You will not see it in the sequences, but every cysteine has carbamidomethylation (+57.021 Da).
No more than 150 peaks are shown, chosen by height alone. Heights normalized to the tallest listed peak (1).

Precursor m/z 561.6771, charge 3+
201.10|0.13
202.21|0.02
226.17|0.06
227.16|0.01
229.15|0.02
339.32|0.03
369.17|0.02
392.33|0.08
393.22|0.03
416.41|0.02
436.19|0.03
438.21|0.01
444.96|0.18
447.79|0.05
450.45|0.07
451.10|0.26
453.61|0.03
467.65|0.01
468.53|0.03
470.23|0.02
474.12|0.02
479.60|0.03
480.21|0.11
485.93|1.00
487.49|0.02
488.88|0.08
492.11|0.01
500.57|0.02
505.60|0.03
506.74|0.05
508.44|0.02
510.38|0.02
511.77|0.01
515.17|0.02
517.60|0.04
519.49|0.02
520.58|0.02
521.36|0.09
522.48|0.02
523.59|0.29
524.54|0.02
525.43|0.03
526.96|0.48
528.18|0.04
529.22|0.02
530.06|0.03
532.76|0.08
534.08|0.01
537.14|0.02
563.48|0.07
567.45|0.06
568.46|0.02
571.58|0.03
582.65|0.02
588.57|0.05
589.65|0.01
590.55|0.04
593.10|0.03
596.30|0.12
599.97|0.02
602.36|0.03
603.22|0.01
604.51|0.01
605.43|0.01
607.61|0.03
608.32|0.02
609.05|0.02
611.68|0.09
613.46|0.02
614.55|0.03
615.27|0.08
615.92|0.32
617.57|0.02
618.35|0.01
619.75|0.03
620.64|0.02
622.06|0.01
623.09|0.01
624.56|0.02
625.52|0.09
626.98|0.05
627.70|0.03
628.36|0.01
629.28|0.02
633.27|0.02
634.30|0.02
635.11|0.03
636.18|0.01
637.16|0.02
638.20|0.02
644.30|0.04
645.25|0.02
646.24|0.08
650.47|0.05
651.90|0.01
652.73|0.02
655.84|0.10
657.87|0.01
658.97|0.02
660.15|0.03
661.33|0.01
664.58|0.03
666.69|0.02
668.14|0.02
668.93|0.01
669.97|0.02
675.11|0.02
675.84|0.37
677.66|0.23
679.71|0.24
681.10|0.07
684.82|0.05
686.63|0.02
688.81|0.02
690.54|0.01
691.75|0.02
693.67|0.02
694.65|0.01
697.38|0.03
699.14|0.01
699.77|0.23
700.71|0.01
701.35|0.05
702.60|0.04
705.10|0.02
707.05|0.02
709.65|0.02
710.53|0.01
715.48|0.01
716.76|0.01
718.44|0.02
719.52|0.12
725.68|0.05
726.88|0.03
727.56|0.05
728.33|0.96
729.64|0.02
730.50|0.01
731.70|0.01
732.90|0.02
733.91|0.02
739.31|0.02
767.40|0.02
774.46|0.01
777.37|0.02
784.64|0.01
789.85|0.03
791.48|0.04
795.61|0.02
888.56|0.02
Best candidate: DLPKLVEGLKRLSKS
Match probability: 0.99
Modified residues: none | Chemical formula: C75H135N21O22 | Precursor mass error: +0.2 ppm | Share of listed intensity explained: 40% | Bonds covered: 8 of 14 | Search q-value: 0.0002 | Species: Schizosaccharomyces pombe | Precursor neutral mass: 1682.009 Da
What each peak is:
- 201.10: a2
- 229.15: b2
- 444.96: y8²⁺
- 485.93: y13³⁺
- 523.59: y14³⁺
- 526.96: b14³⁺
- 567.45: b5
- 568.46: b5 M+1
- 625.52: b11²⁺
- 679.71: y12²⁺
- 718.44: y6
- 728.33: y13²⁺
- 888.56: y8

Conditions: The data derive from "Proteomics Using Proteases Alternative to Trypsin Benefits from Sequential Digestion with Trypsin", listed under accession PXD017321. The biological source of the sample is Schizosaccharomyces pombe OY26. Sample details: strain: oy26; material: whole cell lysate; extract: in-gel digest with AspN. Proteolytic enzyme: Asp-N. Instrument used: LTQ Orbitrap Elite. Fragmentation used: CID. Fragment m/z values are accurate only to about 0.5.